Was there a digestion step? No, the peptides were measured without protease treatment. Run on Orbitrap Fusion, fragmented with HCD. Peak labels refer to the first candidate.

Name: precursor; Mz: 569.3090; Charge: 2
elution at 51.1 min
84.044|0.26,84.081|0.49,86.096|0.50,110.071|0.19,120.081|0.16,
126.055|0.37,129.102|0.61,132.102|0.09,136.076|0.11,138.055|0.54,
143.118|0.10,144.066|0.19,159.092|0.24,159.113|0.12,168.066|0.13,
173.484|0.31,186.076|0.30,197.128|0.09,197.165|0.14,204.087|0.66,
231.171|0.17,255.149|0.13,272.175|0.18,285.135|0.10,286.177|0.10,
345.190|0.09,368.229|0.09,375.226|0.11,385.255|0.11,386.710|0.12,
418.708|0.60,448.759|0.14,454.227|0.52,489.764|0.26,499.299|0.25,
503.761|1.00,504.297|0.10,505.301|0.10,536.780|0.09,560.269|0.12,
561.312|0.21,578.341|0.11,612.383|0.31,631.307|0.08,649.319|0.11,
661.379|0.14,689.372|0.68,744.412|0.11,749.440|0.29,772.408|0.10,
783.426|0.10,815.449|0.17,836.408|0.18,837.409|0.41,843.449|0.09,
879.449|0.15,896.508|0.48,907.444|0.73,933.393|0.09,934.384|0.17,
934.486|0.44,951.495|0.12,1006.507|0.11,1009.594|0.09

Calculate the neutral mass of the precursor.
It comes to 1136.603 Da, via (m/z − 1.00728) × 2.

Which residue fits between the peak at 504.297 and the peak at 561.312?
Peak-to-peak difference 57.015; matches glycine (G), residue mass 57.021.

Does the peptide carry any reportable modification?
Yes, it carries oxidation on M7.

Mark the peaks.
y1	132.102
y2	231.171
b4	504.297
b5	561.312
b6	689.372
b6^2	345.190
b7	836.408
b7^2	418.708
b8	907.444
b8^2	454.227
b9	1006.507
b9^2	503.761
y5-NH3	560.269
b7-CH4SO	772.408
b8-CH4SO	843.449
a6	661.379
a8	879.449
immonium Q-NH3	84.044
immonium L/I	86.096
immonium Y	136.076

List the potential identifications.
#1 RIYAGQM(ox)AVL [0.99]
Looks chimeric with: KIFHINPRL (2+, m/z 569.35): y3 385.255, y4 499.299, y5 612.383, y6 749.440, y7 896.508, y8 1009.594